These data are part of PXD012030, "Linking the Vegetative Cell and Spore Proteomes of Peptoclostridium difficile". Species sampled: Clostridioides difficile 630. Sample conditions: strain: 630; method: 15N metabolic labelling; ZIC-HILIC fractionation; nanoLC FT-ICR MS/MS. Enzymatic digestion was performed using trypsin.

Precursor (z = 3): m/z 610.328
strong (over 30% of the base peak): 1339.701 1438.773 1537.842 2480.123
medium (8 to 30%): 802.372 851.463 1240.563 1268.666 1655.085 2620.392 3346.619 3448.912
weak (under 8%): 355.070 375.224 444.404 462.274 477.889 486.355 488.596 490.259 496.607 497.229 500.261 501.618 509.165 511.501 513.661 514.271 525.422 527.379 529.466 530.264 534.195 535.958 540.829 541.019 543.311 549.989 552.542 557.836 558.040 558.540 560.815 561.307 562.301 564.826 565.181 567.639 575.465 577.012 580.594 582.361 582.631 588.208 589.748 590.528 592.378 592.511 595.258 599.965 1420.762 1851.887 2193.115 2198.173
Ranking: {"GAYVVAIAQSHNKDVEK": "90%"}
Elemental formula: C80H129N23O26
Calculated mass: 1827.9479 Da
Explained intensity: 37%
Protein: Glutamine--fructose-6-phosphate aminotransferase [isomerizing] (glmS, Q18CK9)
Protein positions: 542-558
Precursor neutral mass: 1827.962 Da
Residues whose order the peaks leave open: G1-A2, V5-A6, I7-D14, V15-K17
Assigned peaks: 375.224 (y3); 561.307 (b6); 567.639 (y15+++); 1268.666 (y11); 1420.762 (y13-H2O); 1438.773 (y13); 1537.842 (y14)